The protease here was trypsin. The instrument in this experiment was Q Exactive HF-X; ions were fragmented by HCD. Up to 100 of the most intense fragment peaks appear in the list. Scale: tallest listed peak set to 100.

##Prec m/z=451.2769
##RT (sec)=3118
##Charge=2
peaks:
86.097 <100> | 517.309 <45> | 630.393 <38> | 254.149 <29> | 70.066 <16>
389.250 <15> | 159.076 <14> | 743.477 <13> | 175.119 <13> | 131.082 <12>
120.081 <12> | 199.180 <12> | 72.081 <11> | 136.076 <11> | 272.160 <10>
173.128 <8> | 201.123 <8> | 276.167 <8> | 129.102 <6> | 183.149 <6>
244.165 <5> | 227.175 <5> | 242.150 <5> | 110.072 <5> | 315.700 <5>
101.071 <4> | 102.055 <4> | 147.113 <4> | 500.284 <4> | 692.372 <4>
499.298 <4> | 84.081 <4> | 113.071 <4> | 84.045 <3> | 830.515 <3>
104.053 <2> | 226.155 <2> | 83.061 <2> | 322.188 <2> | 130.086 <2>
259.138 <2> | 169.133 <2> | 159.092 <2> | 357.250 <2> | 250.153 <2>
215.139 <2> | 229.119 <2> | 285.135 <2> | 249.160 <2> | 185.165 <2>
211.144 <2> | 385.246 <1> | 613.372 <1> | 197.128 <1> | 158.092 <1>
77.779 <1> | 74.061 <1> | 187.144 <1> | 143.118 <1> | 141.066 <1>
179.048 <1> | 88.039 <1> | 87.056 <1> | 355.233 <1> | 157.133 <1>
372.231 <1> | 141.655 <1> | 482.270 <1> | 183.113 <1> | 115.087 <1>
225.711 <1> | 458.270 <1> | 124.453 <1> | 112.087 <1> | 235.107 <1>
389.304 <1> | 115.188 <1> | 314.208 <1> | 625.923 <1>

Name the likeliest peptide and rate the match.
ASLLQLTR (0.99)

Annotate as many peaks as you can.
175.12: y1, 276.17: y2, 389.25: y3, 517.31: y4, 630.39: y5, 315.70: y5++, 743.48: y6, 830.52: y7, 159.08: b2, 272.16: b3, 385.25: b4, 158.09: y1-NH3, 259.14: y2-NH3, 499.30: y4-H2O, 500.28: y4-NH3, 250.15: y4-H2O++, 613.37: y5-NH3, 141.07: b2-H2O, 254.15: b3-H2O, 131.08: a2, 244.17: a3, 357.25: a4, 173.13: internal-SL-CO, 183.11: internal-SL-H2O, 187.14: internal-LT-CO, 197.13: internal-LT-H2O, 199.18: internal-LL-CO, 201.12: internal-SL, 215.14: internal-LT, 227.18: internal-LL, 242.15: internal-LQ, 314.21: internal-SLL, 355.23: internal-LLQ, 74.06: imm. T, 84.05: imm. Q-NH3, 86.10: imm. L/I, 101.07: imm. Q, 112.09: imm. R-NH3

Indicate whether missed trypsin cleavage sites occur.
None.

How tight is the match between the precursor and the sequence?
Theory gives m/z 451.2769; the error is then 0.0 ppm.